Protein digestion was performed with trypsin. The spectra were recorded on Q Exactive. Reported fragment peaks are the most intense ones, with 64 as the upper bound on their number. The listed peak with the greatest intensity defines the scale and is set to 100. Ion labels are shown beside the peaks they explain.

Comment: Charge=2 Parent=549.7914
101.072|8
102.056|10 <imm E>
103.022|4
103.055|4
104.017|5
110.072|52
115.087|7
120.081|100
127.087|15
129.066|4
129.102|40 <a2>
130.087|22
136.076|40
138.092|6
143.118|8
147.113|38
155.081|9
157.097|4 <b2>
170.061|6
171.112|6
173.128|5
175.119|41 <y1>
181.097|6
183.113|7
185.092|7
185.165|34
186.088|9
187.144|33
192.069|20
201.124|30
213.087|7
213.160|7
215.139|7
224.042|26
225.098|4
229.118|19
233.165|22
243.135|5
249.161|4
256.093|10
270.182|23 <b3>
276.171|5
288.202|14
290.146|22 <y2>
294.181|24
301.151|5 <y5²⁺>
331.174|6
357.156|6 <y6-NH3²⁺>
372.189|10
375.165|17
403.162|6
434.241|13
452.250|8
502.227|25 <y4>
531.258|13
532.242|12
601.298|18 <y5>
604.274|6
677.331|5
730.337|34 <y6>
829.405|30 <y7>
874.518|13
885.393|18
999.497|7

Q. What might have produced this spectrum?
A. VGIVEVPDDR [99%]

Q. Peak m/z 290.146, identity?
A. mz=290.146; ion=y2; description=the last 2 residues (DR), charge 1+